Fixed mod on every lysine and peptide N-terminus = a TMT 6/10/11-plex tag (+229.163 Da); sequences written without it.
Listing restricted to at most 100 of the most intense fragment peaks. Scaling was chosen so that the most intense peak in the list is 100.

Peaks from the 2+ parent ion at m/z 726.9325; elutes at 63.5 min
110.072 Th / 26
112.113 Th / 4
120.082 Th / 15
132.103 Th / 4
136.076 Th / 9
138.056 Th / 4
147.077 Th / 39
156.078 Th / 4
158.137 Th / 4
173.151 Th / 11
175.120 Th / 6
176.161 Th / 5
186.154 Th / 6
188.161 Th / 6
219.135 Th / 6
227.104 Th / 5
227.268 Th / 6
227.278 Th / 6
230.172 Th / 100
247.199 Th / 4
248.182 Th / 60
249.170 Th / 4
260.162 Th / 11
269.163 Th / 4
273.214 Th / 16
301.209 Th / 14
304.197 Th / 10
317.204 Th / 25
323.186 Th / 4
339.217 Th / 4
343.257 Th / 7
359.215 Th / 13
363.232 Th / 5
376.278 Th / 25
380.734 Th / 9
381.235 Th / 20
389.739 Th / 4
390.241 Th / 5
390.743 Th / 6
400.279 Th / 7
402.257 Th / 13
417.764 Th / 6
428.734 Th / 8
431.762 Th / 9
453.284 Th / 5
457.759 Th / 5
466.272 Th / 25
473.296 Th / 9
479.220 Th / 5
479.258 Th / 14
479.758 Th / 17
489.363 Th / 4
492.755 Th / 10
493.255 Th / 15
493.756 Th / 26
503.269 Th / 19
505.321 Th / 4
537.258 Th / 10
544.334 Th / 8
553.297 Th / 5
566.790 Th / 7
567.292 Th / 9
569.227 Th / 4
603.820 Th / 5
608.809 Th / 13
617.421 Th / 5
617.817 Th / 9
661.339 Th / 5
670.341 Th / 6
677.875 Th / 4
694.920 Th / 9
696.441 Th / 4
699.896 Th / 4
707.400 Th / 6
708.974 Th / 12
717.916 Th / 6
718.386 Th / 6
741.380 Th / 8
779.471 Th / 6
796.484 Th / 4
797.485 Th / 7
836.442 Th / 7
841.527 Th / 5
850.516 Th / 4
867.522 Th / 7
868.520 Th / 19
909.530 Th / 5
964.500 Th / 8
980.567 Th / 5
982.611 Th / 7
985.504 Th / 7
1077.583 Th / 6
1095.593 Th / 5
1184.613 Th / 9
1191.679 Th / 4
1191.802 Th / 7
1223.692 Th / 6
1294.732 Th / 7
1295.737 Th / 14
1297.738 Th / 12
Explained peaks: 376.278 = y1 +K; 489.363 = y2 +L; 617.421 = y3 +Q; 909.530 = y5 +YE; 980.567 = y6 +A; 301.209 = b1 +A; 402.257 = b2 +T; 473.296 = b3 +A; 544.334 = b4 +A; 707.400 = b5 +Y; 836.442 = b6 +E; 964.500 = b7 +Q; 1077.583 = b8 +L; 273.214 = a1; 136.076 = immonium Y; 230.172 = tag ion
Peptide matches:
* ATAAYEQLK	90%
Mods: only the fixed ones; Elemental formula: C60[13C]8H111N13[15N]2O19; Error: +7.9 ppm; Explained intensity: 24%; Bond coverage: 8 of 8; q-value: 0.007; Species: Homo sapiens; Precursor neutral mass: 1451.850 Da

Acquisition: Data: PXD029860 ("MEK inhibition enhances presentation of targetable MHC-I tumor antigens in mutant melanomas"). Source species: Homo sapiens. Sample conditions: strain: SK-MEL-28; material: melanoma cells. Enzyme: trypsin. Peptides were fragmented with HCD and the spectra were recorded on Orbitrap Exploris 480.